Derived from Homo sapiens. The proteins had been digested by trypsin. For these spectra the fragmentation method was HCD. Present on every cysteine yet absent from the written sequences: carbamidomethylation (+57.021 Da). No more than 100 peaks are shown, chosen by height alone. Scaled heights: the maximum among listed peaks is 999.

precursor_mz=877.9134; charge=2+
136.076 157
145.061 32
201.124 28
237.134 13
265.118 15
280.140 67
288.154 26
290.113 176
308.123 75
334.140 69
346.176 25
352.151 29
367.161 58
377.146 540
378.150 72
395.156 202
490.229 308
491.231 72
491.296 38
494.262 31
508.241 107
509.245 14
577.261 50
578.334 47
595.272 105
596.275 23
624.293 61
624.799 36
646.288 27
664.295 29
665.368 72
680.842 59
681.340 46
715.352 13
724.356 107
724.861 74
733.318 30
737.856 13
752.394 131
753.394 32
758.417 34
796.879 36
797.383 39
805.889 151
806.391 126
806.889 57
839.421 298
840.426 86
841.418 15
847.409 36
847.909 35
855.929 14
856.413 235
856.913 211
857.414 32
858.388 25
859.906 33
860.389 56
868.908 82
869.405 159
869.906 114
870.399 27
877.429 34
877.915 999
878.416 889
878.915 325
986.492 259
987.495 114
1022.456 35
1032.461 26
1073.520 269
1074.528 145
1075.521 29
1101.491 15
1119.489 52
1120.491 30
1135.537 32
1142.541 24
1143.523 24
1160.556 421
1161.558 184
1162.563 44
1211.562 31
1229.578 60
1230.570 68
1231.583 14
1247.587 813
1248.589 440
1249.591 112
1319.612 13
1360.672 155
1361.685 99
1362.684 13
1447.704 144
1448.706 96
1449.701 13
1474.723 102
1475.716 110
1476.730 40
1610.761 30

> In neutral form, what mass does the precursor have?
Applying (m/z − 1.00728) × 2 yields 1753.812 Da.

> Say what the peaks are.
491.296	y4
752.394	y7
839.421	y8
986.492	y9
1073.520	y10
1160.556	y11
1247.587	y12
624.293	y12^2+
1360.672	y13
680.842	y13^2+
1447.704	y14
724.356	y14^2+
1610.761	y15
805.889	y15^2+
145.061	b1
308.123	b2
395.156	b3
508.241	b4
595.272	b5
1142.541	y11-H2O
1143.523	y11-NH3
1229.578	y12-H2O
1230.570	y12-NH3
715.352	y14-H2O^2+
796.879	y15-H2O^2+
290.113	b2-H2O
377.146	b3-H2O
490.229	b4-H2O
577.261	b5-H2O
664.295	b6-H2O
367.161	a3
868.908	precursor-H2O^2+
869.405	precursor-NH3^2+
877.915	precursor^2+
201.124	int(SL)
288.154	int(SLS)
136.076	imm. Y
378.150	b3-H2O M+1
491.231	b4-H2O M+1
509.245	b4 M+1
596.275	b5 M+1
624.799	y12^2+ M+1
681.340	y13^2+ M+1
724.861	y14^2+ M+1
753.394	y7 M+1
797.383	y15-H2O^2+ M+1
806.391	y15^2+ M+1
806.889	y15^2+ M+2
840.426	y8 M+1
869.906	precursor-NH3^2+ M+1
878.416	precursor^2+ M+1
878.915	precursor^2+ M+2
987.495	y9 M+1
1074.528	y10 M+1
1161.558	y11 M+1
1162.563	y11 M+2
1231.583	y12-NH3 M+1
1248.589	y12 M+1
1249.591	y12 M+2
1361.685	y13 M+1
1362.684	y13 M+2
1448.706	y14 M+1
1449.701	y14 M+2

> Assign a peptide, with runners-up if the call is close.
1) (carb)-TYSLSSSFSSSSSTRK - firm, 99%

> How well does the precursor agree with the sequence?
The error is +0.2 ppm relative to the theoretical m/z of 877.9132.